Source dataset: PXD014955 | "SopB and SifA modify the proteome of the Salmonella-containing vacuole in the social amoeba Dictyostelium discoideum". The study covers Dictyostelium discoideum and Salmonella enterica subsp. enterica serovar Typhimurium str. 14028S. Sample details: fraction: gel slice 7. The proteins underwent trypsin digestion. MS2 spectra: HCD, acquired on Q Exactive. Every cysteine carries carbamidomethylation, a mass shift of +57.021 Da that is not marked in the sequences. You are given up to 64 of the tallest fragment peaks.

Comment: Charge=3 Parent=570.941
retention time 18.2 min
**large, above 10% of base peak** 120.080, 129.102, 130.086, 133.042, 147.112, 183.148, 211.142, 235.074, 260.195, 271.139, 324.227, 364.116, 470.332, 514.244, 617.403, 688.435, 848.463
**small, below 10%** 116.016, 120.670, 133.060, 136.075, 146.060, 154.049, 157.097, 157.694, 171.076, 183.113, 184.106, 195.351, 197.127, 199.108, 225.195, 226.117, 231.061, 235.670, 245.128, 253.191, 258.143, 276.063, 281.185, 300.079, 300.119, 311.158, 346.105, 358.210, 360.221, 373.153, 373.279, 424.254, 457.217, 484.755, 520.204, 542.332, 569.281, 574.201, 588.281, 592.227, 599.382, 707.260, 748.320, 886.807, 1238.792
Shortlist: {"GVSM[+15.9949]ELDDCAFPLLK": "99%"}
Mods: oxidation on M4
Elemental formula: C74H119N17O25S2
Monoisotopic mass: 1709.8004 Da
Backbone bonds with an ion: 10 of 14
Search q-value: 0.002
Protein: Probable malate dehydrogenase 2, mitochondrial (mdhB, Q54D04)
Protein's organism: Dictyostelium discoideum
Precursor neutral mass: 1709.801 Da
Assigned peaks:
m/z 147.112: y1 +K
m/z 260.195: y2 +L
m/z 373.279: y3 +L
m/z 470.332: y4 +P
m/z 235.670: y4 2+
m/z 617.403: y5 +F
m/z 688.435: y6 +A
m/z 848.463: y7 +C
m/z 157.097: b2 +GV
m/z 520.204: b5 +SM[+15.9949]E
m/z 748.320: b7 +LD
m/z 130.086: y1-NH3
m/z 226.117: b3-H2O
m/z 373.153: b4-H2O
m/z 129.102: a2
m/z 183.148: internal-PL-CO
m/z 211.142: internal-PL
m/z 231.061: internal-DD
m/z 235.074: internal-SM[+15.9949]
m/z 245.128: internal-FP
m/z 276.063: internal-DC
m/z 324.227: internal-PLL
m/z 346.105: internal-SM[+15.9949]E-H2O
m/z 358.210: internal-FPL
m/z 364.116: internal-SM[+15.9949]E
m/z 120.080: immonium F
m/z 133.042: immonium C(cam)